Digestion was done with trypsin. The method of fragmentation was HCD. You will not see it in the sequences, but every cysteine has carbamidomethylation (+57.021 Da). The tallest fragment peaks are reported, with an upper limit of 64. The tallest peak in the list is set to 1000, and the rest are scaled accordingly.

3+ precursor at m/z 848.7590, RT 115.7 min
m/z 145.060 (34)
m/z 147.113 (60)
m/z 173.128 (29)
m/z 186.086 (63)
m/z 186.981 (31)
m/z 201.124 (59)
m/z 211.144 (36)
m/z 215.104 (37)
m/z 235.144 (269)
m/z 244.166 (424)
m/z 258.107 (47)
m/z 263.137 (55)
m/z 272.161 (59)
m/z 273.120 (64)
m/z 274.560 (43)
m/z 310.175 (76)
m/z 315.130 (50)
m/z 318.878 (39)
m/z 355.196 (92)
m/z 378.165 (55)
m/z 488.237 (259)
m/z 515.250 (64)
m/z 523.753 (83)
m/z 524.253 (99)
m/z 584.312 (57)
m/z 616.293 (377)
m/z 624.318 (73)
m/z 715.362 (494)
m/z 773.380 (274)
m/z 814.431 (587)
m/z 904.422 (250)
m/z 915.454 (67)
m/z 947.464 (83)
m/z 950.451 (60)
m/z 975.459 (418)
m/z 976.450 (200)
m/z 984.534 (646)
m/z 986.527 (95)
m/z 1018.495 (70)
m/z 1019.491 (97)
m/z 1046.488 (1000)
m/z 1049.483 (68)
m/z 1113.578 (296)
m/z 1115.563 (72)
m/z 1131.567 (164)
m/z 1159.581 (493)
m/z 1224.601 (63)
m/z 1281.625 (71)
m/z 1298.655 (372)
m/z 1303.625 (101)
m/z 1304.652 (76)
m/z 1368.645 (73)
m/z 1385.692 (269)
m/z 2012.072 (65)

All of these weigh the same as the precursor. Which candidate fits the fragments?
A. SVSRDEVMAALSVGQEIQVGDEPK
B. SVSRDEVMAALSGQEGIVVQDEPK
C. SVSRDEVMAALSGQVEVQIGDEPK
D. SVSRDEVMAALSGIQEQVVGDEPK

(B)
b and y ions that find a matching peak: 11 for A, 18 for B, 13 for C and 12 for D.

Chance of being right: 0.99
Assigned peaks: 145.060 internal-SG, 147.113 y1, 173.128 internal-LS-28, 186.086 internal-GQ, 201.124 internal-LS, 244.166 y2, 258.107 internal-QE, 272.161 internal-ALS, 273.120 internal-SGQ, 315.130 internal-GQE, 355.196 y3-18, 488.237 y4, 523.753 b10^2, 524.253 b10^2 M+1, 616.293 y5, 715.362 y6, 773.380 b7, 814.431 y7, 904.422 b8, 915.454 b18^2, 947.464 a9, 975.459 b9, 984.534 y9, 1018.495 a10, 1046.488 b10, 1113.578 y10, 1159.581 b11, 1224.601 y11-17, 1281.625 y12-17, 1298.655 y12, 1303.625 b13, 1368.645 y13-17, 1385.692 y13